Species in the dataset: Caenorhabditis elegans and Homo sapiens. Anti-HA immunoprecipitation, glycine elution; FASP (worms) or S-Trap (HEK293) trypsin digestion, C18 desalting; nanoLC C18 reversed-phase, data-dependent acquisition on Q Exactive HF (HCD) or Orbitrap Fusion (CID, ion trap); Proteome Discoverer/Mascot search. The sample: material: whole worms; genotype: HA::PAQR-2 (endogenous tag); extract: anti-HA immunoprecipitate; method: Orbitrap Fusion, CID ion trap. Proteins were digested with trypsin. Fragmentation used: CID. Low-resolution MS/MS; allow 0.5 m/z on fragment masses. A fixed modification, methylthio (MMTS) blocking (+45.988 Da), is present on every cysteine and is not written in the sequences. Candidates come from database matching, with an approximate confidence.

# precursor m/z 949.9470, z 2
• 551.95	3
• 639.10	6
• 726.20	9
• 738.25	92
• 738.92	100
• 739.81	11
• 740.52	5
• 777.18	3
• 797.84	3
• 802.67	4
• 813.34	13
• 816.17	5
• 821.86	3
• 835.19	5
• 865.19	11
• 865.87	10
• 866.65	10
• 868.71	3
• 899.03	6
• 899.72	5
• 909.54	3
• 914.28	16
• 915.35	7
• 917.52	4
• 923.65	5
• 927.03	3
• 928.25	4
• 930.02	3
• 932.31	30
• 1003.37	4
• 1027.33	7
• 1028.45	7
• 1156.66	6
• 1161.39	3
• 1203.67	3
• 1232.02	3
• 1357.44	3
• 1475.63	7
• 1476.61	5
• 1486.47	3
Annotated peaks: y5 (639.10) | y6 (726.20) | y7 (813.34) | y8 (914.28) | y8+i (915.35) | y9 (1027.33) | y12 (1357.44) | b14 (1476.61) | y13 (1486.47)
Candidate peptides:
  VLSIENSELTSSSEVCR: fairly high
Share of listed intensity explained: 16% | Backbone bonds with an ion: 8 of 16 | Species: Caenorhabditis elegans | Measured neutral mass: 1897.879 Da